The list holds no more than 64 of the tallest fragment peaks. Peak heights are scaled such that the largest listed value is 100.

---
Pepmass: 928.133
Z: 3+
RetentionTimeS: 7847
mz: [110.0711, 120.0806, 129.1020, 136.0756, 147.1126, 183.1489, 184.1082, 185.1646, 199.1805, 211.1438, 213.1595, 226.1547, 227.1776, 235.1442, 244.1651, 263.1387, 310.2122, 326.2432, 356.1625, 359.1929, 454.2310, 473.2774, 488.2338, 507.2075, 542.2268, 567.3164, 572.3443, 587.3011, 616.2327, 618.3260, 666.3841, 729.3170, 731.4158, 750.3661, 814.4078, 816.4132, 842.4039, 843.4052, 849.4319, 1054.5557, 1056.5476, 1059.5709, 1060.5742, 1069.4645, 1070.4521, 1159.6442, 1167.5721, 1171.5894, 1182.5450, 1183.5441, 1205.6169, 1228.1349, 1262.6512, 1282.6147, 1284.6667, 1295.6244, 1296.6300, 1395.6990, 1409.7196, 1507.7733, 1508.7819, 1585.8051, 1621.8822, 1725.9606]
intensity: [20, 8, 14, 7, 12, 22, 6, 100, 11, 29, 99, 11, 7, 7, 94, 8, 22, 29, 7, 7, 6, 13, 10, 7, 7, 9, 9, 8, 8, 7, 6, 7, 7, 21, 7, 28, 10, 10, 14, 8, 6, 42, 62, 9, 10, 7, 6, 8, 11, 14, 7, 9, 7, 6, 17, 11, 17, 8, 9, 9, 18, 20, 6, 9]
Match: QMLADLIQFHPGESLEEILTSSAPR
Probability correct: 60%
Not ruled out: PKAESFFQTKALDVSASDEEMARPK (15%)
The evidence is split between these peptides.
What each peak is (first sequence): 618.3260 = y6; 731.4158 = y7; 1585.8051 = y15; 1205.6169 = y22^2+; 1284.6667 = y12-H2O; 356.1625 = b3-NH3; 542.2268 = b5-NH3; 1295.6244 = b24-H2O^2+; 110.0711 = immonium H; 120.0806 = immonium F

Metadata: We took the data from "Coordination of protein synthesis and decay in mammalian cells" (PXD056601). Taxon: Mus musculus. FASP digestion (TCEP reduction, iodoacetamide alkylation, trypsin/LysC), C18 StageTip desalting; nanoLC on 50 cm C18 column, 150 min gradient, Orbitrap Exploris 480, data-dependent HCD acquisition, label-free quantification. For digestion, trypsin was used. Instrument: Orbitrap Exploris 480; fragmentation: HCD.